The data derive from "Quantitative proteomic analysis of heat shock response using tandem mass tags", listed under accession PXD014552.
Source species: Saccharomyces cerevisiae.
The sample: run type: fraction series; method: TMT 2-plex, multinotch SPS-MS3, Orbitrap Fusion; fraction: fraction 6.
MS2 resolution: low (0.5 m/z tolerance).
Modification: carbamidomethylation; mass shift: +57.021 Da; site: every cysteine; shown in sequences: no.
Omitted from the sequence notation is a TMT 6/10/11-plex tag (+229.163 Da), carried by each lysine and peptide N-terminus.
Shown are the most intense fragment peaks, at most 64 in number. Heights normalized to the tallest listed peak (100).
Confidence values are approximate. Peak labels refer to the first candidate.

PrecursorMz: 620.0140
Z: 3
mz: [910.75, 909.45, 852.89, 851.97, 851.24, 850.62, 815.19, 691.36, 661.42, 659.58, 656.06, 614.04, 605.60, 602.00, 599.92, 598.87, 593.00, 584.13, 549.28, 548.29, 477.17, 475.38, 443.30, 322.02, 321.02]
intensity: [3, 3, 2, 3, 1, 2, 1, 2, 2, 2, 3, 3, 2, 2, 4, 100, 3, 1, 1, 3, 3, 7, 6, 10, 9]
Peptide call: unidentified
Observed mass: 1857.020 Da